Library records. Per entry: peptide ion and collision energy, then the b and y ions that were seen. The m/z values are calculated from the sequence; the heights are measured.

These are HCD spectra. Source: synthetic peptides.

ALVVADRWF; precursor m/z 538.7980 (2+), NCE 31
166.086 5.0 y1
185.128 72.0 b2
284.197 37.0 b3
352.166 1.0 y2
383.265 4.0 b4
397.203 2.0 y6^2
446.737 2.0 y7^2
508.267 10.0 y3
623.294 17.0 y4
694.331 89.0 y5
725.430 4.0 b7
793.399 100.0 y6
892.468 55.0 y7
911.510 2.0 b8

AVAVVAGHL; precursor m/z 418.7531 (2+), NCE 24
132.102 79.0 y1
171.113 63.0 b2
242.150 31.0 b3
269.161 6.0 y2
326.182 10.0 y3
333.700 5.0 y7^2
341.218 14.0 b4
397.219 17.0 y4
496.288 63.0 y5
511.324 6.0 b6
595.356 26.0 y6
666.393 100.0 y7

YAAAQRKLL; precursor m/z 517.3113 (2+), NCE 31
132.102 3.0 y1
235.108 48.0 b2
245.186 6.0 y2
306.145 18.0 b3
364.742 5.0 y6^2
373.281 2.0 y3
395.222 3.0 b7^2
400.261 41.0 y7^2
435.780 38.0 y8^2
451.764 23.0 b8^2
529.382 6.0 y4
657.441 19.0 y5
728.478 42.0 y6
789.437 16.0 b7
799.515 100.0 y7
870.552 34.0 y8

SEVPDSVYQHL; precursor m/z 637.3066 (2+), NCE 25
217.082 65.0 b2
269.161 3.0 y2
316.150 21.0 b3
397.219 1.0 y3
479.735 72.0 y8^2
529.269 23.0 y9^2
560.283 6.0 y4
659.351 2.0 y5
746.383 7.0 y6
861.410 5.0 y7
958.463 100.0 y8
1057.531 6.0 y9

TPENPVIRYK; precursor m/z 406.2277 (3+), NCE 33
147.113 22.0 y1
199.108 33.0 b2
310.176 8.0 y2
328.150 3.0 b3
388.245 37.0 y6^2
442.193 26.0 b4
445.266 7.0 y7^2
466.277 16.0 y3
509.788 5.0 y8^2
539.246 4.0 b5
579.361 100.0 y4
678.430 20.0 y5
775.482 64.0 y6
889.525 21.0 y7
1018.568 10.0 y8

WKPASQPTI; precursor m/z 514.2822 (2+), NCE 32
132.102 22.4 y1
233.150 32.9 y2
285.655 1.2 b5^2
315.182 29.4 b2
330.202 100.0 y3
349.685 5.9 b6^2
398.211 3.5 b7^2
412.234 4.7 b3
448.735 2.4 b8^2
458.261 4.7 y4
483.271 3.5 b4
698.362 42.4 b6
713.383 32.9 y7
795.415 2.4 b7
841.478 9.4 y8
896.462 5.9 b8

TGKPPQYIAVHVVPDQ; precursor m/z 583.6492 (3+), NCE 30
147.076 63.0 y1
159.076 2.0 b2
262.103 29.0 y2
287.171 22.0 b3
305.171 10.0 b6^2
359.156 100.0 y3
384.224 8.0 b4
386.703 8.0 b7^2
443.245 2.0 b8^2
458.225 4.0 y4
478.764 3.0 b9^2
481.277 1.0 b5
489.274 1.0 y9^2
528.298 2.0 b10^2
596.827 74.0 b11^2
609.336 12.0 b6
646.362 76.0 b12^2
694.352 1.0 y6
695.896 61.0 b13^2
731.888 2.0 y13^2
744.422 2.0 b14^2
772.399 15.0 b7
793.420 2.0 y7
801.936 15.0 b15^2
864.457 5.0 y8
885.483 3.0 b8
956.520 2.0 b9
977.541 3.0 y9
1055.588 11.0 b10
1140.605 1.0 y10
1192.647 1.0 b11

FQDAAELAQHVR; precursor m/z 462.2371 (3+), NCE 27
175.119 13.0 y1
206.127 3.0 y3^2
270.156 2.0 y4^2
274.187 12.0 y2
276.134 32.0 b2
305.675 7.0 y5^2
362.217 14.0 y6^2
391.161 8.0 b3
411.246 25.0 y3
426.738 14.0 y7^2
462.257 58.0 y8^2
497.775 22.0 y9^2
533.235 2.0 b5
539.305 34.0 y4
555.289 100.0 y10^2
610.342 63.0 y5
619.318 16.0 y11^2
662.278 6.0 b6
723.426 34.0 y6
775.362 2.0 b7
852.469 19.0 y7
923.506 9.0 y8
994.543 2.0 y9

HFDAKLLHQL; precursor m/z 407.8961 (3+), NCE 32
132.102 60.0 y1
260.160 17.0 y2
285.135 72.0 b2
356.692 11.0 b6^2
397.219 53.0 y3
400.162 100.0 b3
471.199 39.0 b4
481.764 44.0 b8^2
510.303 23.0 y4
599.294 13.0 b5
623.388 24.0 y5
825.462 23.0 b7

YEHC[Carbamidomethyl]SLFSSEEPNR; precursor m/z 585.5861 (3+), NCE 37
175.119 20.0 y1
193.611 9.0 y3^2
289.162 6.0 y2
293.113 1.0 b2
339.121 1.0 b5^2
386.215 100.0 y3
430.172 18.0 b3
515.257 46.0 y4
590.203 9.0 b4
644.300 35.0 y5
677.235 20.0 b5
731.332 42.0 y6
790.319 25.0 b6
818.364 59.0 y7
937.387 7.0 b7
965.432 13.0 y8
1024.419 1.0 b8

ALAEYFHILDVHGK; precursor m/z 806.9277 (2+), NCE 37
147.113 17.0 y1
185.128 100.0 b2
204.134 63.0 y2
256.166 58.0 b3
341.193 90.0 y3
385.208 27.0 b4
440.262 44.0 y4
459.761 19.0 y8^2
548.271 9.0 b5
555.289 27.0 y5
668.373 45.0 y6
695.340 12.0 b6
714.867 9.0 y12^2
781.457 29.0 y7
832.399 49.0 b7
918.516 41.0 y8
945.483 19.0 b8
1058.567 10.0 b9
1065.584 23.0 y9
1173.594 34.0 b10
1228.647 13.0 y10
1272.662 9.0 b11
1357.690 9.0 y11
1428.727 8.0 y12

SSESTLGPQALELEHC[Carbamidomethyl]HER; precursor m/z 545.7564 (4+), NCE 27
175.071 15.0 b2
175.119 2.0 y1
304.114 4.0 b3
304.162 1.0 y2
369.659 5.0 y5^2
391.146 1.0 b4
408.193 5.0 y9^3
431.872 1.0 y10^3
434.180 1.0 y6^2
441.220 2.0 y3
490.722 16.0 y7^2
492.194 2.0 b5
506.909 93.0 y12^3
525.916 36.0 y13^3
555.243 28.0 y8^2
563.611 12.0 y14^3
597.293 4.0 y15^3
601.251 7.0 y4
605.278 4.0 b6
611.785 48.0 y9^2
647.304 100.0 y10^2
662.299 4.0 b7
711.333 30.0 y11^2
738.310 8.0 y5
759.860 42.0 y12^2
788.370 76.0 y13^2
844.912 16.0 y14^2
867.353 2.0 y6
895.436 4.0 y15^2
938.952 2.0 y16^2
980.437 4.0 y7
1109.479 2.0 y8